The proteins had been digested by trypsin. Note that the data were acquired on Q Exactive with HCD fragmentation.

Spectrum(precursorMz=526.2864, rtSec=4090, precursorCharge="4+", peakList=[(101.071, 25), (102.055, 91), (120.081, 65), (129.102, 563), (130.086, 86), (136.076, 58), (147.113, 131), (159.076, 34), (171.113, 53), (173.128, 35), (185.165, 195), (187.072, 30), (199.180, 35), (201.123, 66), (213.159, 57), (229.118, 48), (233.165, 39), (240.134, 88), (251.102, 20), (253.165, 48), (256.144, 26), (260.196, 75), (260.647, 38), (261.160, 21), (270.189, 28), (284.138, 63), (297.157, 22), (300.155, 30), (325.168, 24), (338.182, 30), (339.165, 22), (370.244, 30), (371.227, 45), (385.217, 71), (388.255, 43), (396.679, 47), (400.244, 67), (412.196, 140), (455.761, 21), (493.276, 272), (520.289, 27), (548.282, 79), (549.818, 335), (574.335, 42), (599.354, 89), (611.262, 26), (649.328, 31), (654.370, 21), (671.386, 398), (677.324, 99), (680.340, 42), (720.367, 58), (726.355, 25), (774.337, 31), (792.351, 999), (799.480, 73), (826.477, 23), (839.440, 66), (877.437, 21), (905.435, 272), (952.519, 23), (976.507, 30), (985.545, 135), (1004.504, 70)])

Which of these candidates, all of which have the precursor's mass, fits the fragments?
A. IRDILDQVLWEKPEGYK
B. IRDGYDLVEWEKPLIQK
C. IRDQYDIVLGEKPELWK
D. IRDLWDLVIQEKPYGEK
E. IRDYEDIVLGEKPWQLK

Result: E, IRDYEDIVLGEKPWQLK. Count of matched b and y ions: 3 for A, 4 for B, 3 for C, 3 for D and 20 for E.

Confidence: 99%
Assigned peaks: b6 (792.351) | y1-18 (129.102) | y5 (671.386) | y9^2 (549.818) | y8^2 (493.276) | b7 (905.435) | int IV-28 (185.165) | int PWQ (412.196) | y8 (985.545) | y1 (147.113) | b5 (677.324) | imm(E) (102.055) | y10^2 (599.354) | y1-17 (130.086) | b4 (548.282) | y2 (260.196) | y6 (799.480) | b3 (385.217) | b8 (1004.504) | y6^2 (400.244) | int DI-28 (201.123) | int PW (284.138) | imm(Y) (136.076) | int IV (213.159) | int LG (171.113) | int DI (229.118) | b2-17 (253.165) | b6^2 (396.679) | y3-17 (371.227) | y3 (388.255) | y4 (574.335) | int GE-28 (159.076) | a5 (649.328) | b6-18 (774.337) | a8 (976.507) | y3-18 (370.244) | int LGE (300.155) | int GE (187.072) | b2 (270.189) | a4 (520.289) | int PW-28 (256.144) | imm(Q) (101.071) | b5^2 (339.165) | a7 (877.437) | y7-18^2 (455.761)